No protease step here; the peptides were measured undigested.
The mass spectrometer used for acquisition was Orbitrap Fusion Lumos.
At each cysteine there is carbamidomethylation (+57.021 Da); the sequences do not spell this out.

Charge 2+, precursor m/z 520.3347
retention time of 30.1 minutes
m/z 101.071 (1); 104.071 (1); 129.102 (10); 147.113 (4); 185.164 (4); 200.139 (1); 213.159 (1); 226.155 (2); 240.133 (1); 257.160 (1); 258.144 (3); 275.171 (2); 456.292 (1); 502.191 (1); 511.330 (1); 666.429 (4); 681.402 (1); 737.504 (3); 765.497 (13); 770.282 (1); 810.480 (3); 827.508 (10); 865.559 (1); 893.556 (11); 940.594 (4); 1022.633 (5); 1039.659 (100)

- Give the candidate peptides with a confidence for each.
  VISRPIVQK
ID confidence: 99%

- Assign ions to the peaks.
  prec at 1039.659, b7 at 765.497, b8 at 893.556, y1-H2O at 129.102, y7 at 827.508, a2 at 185.164, y8 at 940.594, y1 at 147.113, b6 at 666.429, a7 at 737.504, y7-NH3 at 810.480, y2-NH3 at 258.144, y2 at 275.171, a8 at 865.559, b2 at 213.159, prec-H2O²⁺ at 511.330, y2-H2O at 257.160, Q immonium at 101.071, b4 at 456.292

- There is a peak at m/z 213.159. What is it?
  Identity of m/z 213.159: b2 - the first 2 residues (VI), charge 1+.